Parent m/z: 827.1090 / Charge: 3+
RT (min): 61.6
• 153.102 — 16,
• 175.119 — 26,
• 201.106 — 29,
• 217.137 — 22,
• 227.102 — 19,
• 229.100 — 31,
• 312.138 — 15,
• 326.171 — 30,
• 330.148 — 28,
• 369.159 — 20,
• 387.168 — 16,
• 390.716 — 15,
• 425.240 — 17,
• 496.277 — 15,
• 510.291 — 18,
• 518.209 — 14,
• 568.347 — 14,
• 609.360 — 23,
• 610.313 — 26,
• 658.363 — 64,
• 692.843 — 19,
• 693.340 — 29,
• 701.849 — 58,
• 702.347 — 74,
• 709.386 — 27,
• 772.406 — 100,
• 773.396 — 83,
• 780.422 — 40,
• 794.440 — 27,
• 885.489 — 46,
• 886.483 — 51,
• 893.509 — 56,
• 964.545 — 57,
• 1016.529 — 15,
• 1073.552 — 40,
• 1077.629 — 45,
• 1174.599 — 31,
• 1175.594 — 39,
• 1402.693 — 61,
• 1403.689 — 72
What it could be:
  IAPEVVGQVAIPMTGMINGNQAIR | secure, 99%
Mods: none
Chemical formula: C107H183N31O32S2
Calculated mass: 2478.3087 Da
Error: -1.4 ppm
Intensity explained: 77%
Bonds covered: 13 of 23
Protein match: Bcl-2-like protein 15 (BCL2L15, Q5TBC7)
Location: 126-149
Observed mass: 2478.305 Da
Order taken from the database: I1-V5, G7-Q8, P12-M13, G19-I23
Annotation: y1 (175.119) | PM-28 internal (201.106) | PE internal (227.102) | PM internal (229.100) | PMT-18 internal (312.138) | PEV internal (326.171) | PMT internal (330.148) | PMTG internal (387.168) | PEVV internal (425.240) | b5 (510.291) | PMTGM internal (518.209) | b6 (609.360) | y6 (658.363) | y13-18^2 (692.843) | y13-17^2 (693.340) | y13^2 (701.849) | y13^2+i (702.347) | y7 (772.406) | b8 (794.440) | y8 (885.489) | b9 (893.509) | b10 (964.545) | y9 (1016.529) | y10 (1073.552) | b11 (1077.629) | y11 (1174.599) | y11+i (1175.594) | y13 (1402.693) | y13+i (1403.689)

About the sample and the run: The sample was sourced from Homo sapiens. Ion dissociation was performed by HCD.